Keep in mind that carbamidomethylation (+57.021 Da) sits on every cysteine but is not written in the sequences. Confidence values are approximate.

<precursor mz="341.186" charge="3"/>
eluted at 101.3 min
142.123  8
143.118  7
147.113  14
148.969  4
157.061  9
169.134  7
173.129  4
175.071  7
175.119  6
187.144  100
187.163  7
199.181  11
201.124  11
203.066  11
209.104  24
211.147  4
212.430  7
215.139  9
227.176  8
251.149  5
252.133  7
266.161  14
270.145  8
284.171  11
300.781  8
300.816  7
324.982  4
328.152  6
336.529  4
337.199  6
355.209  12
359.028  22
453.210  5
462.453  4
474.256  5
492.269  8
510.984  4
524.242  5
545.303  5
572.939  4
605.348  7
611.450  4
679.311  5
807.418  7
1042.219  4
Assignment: TLSDLHAHK
Probability: 99%
PTMs: none
Formula: C44H72N14O14
Calculated mass: 1020.5352 Da
Explained intensity: 45%
Backbone bonds with an ion: 6 of 8
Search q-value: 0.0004
Precursor neutral mass: 1020.536 Da
Peptide ends: one end was not made by the enzyme
Residues the ladder does not order: T1-L2, S3-D4
Fragment assignments:
ion	m/z
a2	187.144
y2-H2O	266.161
y1	147.113
y3	355.209
y2	284.171
b2	215.139
y4	492.269
y5	605.348
y7	807.418
y3-H2O	337.199
int. SDLH	453.210
y4-H2O	474.256

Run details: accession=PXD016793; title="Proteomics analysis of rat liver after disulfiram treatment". Biological source: Rattus norvegicus. Sample conditions: strain: Sprague-Dawley; material: liver; treatment: none (standard diet alone); dose: 0 mg/kg body weight; medium: standard diet; time: 12 weeks. The protein sample was treated with trypsin for digestion. The instrument in this experiment was Q Exactive; ions were fragmented by HCD.